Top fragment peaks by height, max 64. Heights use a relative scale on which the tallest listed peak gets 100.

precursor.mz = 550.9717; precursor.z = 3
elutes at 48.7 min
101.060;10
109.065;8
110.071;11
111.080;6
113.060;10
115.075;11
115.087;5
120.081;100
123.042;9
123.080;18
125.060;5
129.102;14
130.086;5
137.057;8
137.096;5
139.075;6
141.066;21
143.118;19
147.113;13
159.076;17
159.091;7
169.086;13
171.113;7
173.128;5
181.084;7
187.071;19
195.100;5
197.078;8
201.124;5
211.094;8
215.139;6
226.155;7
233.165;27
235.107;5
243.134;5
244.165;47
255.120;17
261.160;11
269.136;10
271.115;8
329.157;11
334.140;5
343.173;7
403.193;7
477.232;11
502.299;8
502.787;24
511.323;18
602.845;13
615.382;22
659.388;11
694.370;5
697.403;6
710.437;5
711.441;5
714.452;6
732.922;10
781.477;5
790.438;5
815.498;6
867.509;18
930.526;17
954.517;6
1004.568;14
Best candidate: ADFLTVHGLWPGLPK
Match probability: 99%
Modifications: none | Elemental formula: C80H119N19O19 | Theoretical neutral mass: 1649.8930 Da | Precursor error: +0.2 ppm | Matched intensity: 59% | Bonds covered: 10 of 14 | Observed mass: 1649.893 Da
Fragment annotation:
110.071 imm H
120.081 imm F
129.102 y1-H2O
130.086 y1-NH3
143.118 GL-CO internal
147.113 y1
159.076 a2
159.091 imm W
171.113 GL internal
173.128 TV-CO internal
187.071 b2
201.124 TV internal
215.139 LT internal
226.155 y2-H2O
233.165 FL-CO internal
244.165 y2
261.160 FL internal
334.140 b3
477.232 DFLT internal
502.787 y9^2+
511.323 y5
602.845 y11^2+
659.388 y12^2+
697.403 y6
732.922 y13^2+
790.438 y14^2+
867.509 y8
1004.568 y9

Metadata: Proteins were subjected to digestion with trypsin. MS instrument: Orbitrap Exploris 480 | fragmentation: HCD.